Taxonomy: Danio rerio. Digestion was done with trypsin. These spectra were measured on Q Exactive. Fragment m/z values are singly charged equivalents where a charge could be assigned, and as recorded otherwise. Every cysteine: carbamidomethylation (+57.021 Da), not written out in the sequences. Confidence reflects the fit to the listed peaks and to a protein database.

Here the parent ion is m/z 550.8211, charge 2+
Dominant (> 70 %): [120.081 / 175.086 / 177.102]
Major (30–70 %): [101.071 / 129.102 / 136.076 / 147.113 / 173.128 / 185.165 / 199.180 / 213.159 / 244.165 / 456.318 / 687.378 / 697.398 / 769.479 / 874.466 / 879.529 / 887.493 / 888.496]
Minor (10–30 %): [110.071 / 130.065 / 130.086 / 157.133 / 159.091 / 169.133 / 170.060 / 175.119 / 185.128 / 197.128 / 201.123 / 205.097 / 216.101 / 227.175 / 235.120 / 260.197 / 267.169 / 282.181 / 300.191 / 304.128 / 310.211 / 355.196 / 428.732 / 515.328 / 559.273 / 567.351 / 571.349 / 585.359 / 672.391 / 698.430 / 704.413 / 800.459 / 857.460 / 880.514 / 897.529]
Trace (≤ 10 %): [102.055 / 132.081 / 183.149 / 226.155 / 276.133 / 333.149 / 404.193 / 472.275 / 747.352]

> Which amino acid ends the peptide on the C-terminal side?
K (lysine).

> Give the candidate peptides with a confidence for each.
LLW(+15.99)TVVEPK, probability 90%

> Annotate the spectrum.
102.055 is imm E | 129.102 is y1-H2O | 130.086 is y1-NH3 | 147.113 is y1 | 159.091 is imm W | 199.180 is a2 | 226.155 is y2-H2O | 227.175 is b2 | 244.165 is y2 | 282.181 is int TVV-H2O | 300.191 is int TVV | 355.196 is y3-H2O | 428.732 is y7-H2O 2+ | 472.275 is y4 | 571.349 is y5 | 672.391 is y6 | 874.466 is y7

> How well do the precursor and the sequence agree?
By calculation the m/z is 550.8211, which means an error of -0.1 ppm.

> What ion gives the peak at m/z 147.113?
The peak at m/z 147.113 belongs to y1, i.e. the last residue (K), charge 1+.